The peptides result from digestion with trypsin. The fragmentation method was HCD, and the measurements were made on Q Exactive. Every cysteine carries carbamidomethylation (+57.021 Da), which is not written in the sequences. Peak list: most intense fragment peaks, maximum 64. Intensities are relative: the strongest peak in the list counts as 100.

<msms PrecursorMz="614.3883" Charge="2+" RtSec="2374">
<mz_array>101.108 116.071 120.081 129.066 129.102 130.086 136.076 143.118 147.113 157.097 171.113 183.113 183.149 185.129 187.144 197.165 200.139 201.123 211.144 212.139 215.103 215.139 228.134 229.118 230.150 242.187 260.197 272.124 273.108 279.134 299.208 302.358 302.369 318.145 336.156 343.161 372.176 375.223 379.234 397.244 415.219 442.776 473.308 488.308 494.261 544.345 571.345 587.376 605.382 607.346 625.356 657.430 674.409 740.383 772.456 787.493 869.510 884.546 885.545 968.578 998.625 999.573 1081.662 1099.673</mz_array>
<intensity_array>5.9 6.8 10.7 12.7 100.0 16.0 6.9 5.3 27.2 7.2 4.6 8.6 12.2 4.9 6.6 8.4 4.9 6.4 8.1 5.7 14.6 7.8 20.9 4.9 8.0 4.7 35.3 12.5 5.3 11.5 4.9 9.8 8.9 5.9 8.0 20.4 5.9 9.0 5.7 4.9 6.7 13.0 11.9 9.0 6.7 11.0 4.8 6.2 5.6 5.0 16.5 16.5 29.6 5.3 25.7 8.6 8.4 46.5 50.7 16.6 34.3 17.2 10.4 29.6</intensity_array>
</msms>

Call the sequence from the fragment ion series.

The precursor ion (m/z 614.3883, charge 2+) has a neutral mass of 1226.762 Da.

Reading from the C-terminal end, the y series starts at water plus a proton (19.018):
y1 147.113: +128.095 = K
y2 260.197: +113.084 = L/I
y? 473.308: +213.111 = a gap (could be G + R, or N + V, in either order)
y? 544.345: +71.037 = A
y? 657.430: +113.085 = L/I
y? 772.456: +115.026 = D
y? 885.545: +113.089 = L/I
y? 998.625: +113.080 = L/I
y? 1099.673: +101.048 = T
Gap between the last y ion and the whole peptide (MH+): 128.10 = K

b series, read from the N-terminus, beginning at a proton (1.007):
b2 230.150: +229.143 = a gap (could be K + T, in either order)
b? 571.345: +341.195 = a stretch of undetermined residues
b? 869.510: +298.165 = a stretch of undetermined residues
b? 968.578: +99.068 = V
b? 1081.662: +113.084 = L/I
Gap between the last b ion and the whole peptide (MH+, less water): 128.10 = K

From b 869.510, y 473.308 and the neutral mass: 114.04 = a gap consistent with N, or G + G

Together the steps give KTLLDLA{114.04}VLK, with each open stretch written as its mass. L stands for leucine or isoleucine, which have the same mass.

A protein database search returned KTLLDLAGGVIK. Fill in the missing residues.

The gap of 114.04 is GG, calculated 114.043.
The peptide's calculated mass is 1226.760 Da.

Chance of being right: 0.99
Fragment ions:
y1-H2O	129.102
y9	885.545
y2	260.197
y10	998.625
y11	1099.673
y1	147.113
y8	772.456
b10	968.578
y7	657.430
y1-NH3	130.086
y5	473.308
y6	544.345
b11	1081.662
b9	869.510
b2	230.150
a1	101.108
b2-H2O	212.139
precursor-H2O++	605.382
b5	571.345
y2-H2O	242.187